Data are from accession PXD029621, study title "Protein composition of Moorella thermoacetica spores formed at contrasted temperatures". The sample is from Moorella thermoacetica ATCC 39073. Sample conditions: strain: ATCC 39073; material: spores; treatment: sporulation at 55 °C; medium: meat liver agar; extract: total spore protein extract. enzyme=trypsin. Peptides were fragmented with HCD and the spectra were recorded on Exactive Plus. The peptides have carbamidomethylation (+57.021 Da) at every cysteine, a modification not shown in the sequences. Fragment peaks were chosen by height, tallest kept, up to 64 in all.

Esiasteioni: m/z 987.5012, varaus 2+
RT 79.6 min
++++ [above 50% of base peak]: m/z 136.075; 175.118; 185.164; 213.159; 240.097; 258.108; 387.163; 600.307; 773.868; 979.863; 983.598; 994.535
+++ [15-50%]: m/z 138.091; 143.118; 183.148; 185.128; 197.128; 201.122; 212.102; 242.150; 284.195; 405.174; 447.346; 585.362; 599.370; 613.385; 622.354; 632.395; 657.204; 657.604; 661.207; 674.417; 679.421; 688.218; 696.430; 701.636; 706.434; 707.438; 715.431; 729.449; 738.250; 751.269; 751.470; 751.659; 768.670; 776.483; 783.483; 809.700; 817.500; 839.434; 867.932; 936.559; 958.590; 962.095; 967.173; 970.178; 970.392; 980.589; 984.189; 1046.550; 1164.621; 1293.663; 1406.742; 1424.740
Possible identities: {"EQFYLETQALESFIQK": 0.90}
Elemental formula: C91H136N20O29; Calculated mass: 1972.9782 Da; Explained intensity: 21%; Backbone bonds with an ion: 6 of 15; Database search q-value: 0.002
Identified fragments: 136.075 Imm-Y | 240.097 b2-H2O | 258.108 b2 | 387.163 b3-H2O | 405.174 b3 | 622.354 y5 | 1046.550 y9-NH3 | 1164.621 y10 | 1293.663 y11 | 1406.742 y12